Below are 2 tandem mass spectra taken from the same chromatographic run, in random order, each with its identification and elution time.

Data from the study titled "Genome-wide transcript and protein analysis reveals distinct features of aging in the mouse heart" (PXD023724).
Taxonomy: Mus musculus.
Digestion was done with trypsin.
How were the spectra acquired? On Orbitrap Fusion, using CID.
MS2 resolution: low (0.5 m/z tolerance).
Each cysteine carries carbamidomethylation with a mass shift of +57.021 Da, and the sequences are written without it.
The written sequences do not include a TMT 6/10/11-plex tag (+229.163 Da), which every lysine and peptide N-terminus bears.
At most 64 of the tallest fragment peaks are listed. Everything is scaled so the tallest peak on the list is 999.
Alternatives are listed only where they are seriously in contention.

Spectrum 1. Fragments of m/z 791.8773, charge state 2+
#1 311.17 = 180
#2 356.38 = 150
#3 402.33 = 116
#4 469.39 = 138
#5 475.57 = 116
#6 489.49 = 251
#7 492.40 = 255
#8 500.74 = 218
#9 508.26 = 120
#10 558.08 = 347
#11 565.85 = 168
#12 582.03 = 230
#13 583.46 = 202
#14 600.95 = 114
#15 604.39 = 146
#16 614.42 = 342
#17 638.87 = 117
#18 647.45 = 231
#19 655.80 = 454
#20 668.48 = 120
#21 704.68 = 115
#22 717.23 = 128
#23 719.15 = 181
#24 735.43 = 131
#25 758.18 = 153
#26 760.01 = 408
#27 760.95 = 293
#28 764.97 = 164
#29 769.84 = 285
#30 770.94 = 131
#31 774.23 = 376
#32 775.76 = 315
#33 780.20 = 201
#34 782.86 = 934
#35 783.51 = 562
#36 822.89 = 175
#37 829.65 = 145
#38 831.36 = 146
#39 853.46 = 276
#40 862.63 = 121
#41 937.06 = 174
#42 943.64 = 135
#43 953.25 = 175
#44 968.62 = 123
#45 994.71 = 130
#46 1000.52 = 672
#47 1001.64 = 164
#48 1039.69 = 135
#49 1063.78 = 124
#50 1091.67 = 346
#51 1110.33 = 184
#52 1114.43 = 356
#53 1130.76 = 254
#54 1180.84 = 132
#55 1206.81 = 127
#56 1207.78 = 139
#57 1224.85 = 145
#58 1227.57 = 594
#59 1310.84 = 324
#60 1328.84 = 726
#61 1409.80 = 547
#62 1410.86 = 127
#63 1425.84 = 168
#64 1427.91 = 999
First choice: FDSCNFNLTVH
Reliability: 0.99
Peak identities:
#1 311.17 = 180 (?)
#2 356.38 = 150 (y(3))
#3 402.33 = 116 (?)
#4 469.39 = 138 (y(4))
#5 475.57 = 116 (?)
#6 489.49 = 251 (?)
#7 492.40 = 255 (b(2))
#8 500.74 = 218 (?)
#9 508.26 = 120 (?)
#10 558.08 = 347 (?)
#11 565.85 = 168 (?)
#12 582.03 = 230 (?)
#13 583.46 = 202 (y(5))
#14 600.95 = 114 (?)
#15 604.39 = 146 (?)
#16 614.42 = 342 (?)
#17 638.87 = 117 (?)
#18 647.45 = 231 (?)
#19 655.80 = 454 (?)
#20 668.48 = 120 (?)
#21 704.68 = 115 (?)
#22 717.23 = 128 (?)
#23 719.15 = 181 (?)
#24 735.43 = 131 (?)
#25 758.18 = 153 (?)
#26 760.01 = 408 (?)
#27 760.95 = 293 (?)
#28 764.97 = 164 (?)
#29 769.84 = 285 (?)
#30 770.94 = 131 (?)
#31 774.23 = 376 (?)
#32 775.76 = 315 (?)
#33 780.20 = 201 (?)
#34 782.86 = 934 (precursor-H2O++)
#35 783.51 = 562 (?)
#36 822.89 = 175 (?)
#37 829.65 = 145 (?)
#38 831.36 = 146 (?)
#39 853.46 = 276 (b(5))
#40 862.63 = 121 (?)
#41 937.06 = 174 (?)
#42 943.64 = 135 (?)
#43 953.25 = 175 (?)
#44 968.62 = 123 (?)
#45 994.71 = 130 (?)
#46 1000.52 = 672 (b(6))
#47 1001.64 = 164 (b(6) isotope)
#48 1039.69 = 135 (?)
#49 1063.78 = 124 (?)
#50 1091.67 = 346 (y(9))
#51 1110.33 = 184 (?)
#52 1114.43 = 356 (b(7))
#53 1130.76 = 254 (?)
#54 1180.84 = 132 (?)
#55 1206.81 = 127 (y(10))
#56 1207.78 = 139 (?)
#57 1224.85 = 145 (?)
#58 1227.57 = 594 (b(8))
#59 1310.84 = 324 (?)
#60 1328.84 = 726 (b(9))
#61 1409.80 = 547 (b(10)-H2O)
#62 1410.86 = 127 (b(10)-H2O isotope)
#63 1425.84 = 168 (?)
#64 1427.91 = 999 (b(10))
RT: 90.6 min

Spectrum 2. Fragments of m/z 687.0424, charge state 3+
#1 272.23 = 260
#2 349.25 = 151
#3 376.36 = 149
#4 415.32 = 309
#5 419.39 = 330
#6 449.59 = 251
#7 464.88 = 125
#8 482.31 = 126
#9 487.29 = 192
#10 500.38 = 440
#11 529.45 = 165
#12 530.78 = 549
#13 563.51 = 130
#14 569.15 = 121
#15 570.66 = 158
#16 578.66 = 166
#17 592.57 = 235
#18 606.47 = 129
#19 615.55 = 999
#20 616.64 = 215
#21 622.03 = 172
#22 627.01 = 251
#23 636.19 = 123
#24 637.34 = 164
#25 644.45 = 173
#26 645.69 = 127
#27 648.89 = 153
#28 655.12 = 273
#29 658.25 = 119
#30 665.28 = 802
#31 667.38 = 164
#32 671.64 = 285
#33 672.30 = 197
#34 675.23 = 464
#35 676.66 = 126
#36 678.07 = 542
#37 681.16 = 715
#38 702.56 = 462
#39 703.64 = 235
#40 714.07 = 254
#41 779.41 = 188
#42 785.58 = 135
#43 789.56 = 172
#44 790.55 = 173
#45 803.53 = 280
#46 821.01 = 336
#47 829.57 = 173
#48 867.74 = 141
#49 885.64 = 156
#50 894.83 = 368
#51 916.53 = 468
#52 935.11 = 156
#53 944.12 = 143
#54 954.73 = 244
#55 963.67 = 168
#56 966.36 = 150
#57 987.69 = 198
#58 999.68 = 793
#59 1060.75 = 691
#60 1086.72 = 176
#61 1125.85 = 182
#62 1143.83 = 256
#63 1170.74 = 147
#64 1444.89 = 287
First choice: GGAPGFSLGSPLSSPVFPR
Reliability: 0.99
Peak identities:
#1 272.23 = 260 (y(2))
#2 349.25 = 151 (?)
#3 376.36 = 149 (?)
#4 415.32 = 309 (b(3))
#5 419.39 = 330 (y(3))
#6 449.59 = 251 (?)
#7 464.88 = 125 (?)
#8 482.31 = 126 (?)
#9 487.29 = 192 (b(9)++)
#10 500.38 = 440 (y(9)++ or y(4)-H2O)
#11 529.45 = 165 (?)
#12 530.78 = 549 (b(10)++)
#13 563.51 = 130 (?)
#14 569.15 = 121 (?)
#15 570.66 = 158 (b(11)-H2O++)
#16 578.66 = 166 (?)
#17 592.57 = 235 (?)
#18 606.47 = 129 (?)
#19 615.55 = 999 (y(5))
#20 616.64 = 215 (y(5) isotope)
#21 622.03 = 172 (?)
#22 627.01 = 251 (b(12)-H2O++)
#23 636.19 = 123 (b(12)++)
#24 637.34 = 164 (?)
#25 644.45 = 173 (?)
#26 645.69 = 127 (?)
#27 648.89 = 153 (?)
#28 655.12 = 273 (?)
#29 658.25 = 119 (?)
#30 665.28 = 802 (?)
#31 667.38 = 164 (?)
#32 671.64 = 285 (?)
#33 672.30 = 197 (?)
#34 675.23 = 464 (?)
#35 676.66 = 126 (?)
#36 678.07 = 542 (?)
#37 681.16 = 715 (precursor-H2O+++)
#38 702.56 = 462 (y(6))
#39 703.64 = 235 (y(6) isotope)
#40 714.07 = 254 (b(14)-H2O++)
#41 779.41 = 188 (?)
#42 785.58 = 135 (b(7)-H2O)
#43 789.56 = 172 (y(7))
#44 790.55 = 173 (?)
#45 803.53 = 280 (b(7))
#46 821.01 = 336 (b(16)++)
#47 829.57 = 173 (?)
#48 867.74 = 141 (?)
#49 885.64 = 156 (y(8)-NH3 or b(17)-H2O++)
#50 894.83 = 368 (b(17)++)
#51 916.53 = 468 (b(8))
#52 935.11 = 156 (?)
#53 944.12 = 143 (?)
#54 954.73 = 244 (?)
#55 963.67 = 168 (?)
#56 966.36 = 150 (?)
#57 987.69 = 198 (?)
#58 999.68 = 793 (y(9))
#59 1060.75 = 691 (b(10))
#60 1086.72 = 176 (y(10))
#61 1125.85 = 182 (?)
#62 1143.83 = 256 (y(11))
#63 1170.74 = 147 (?)
#64 1444.89 = 287 (b(14))
RT: 140.7 min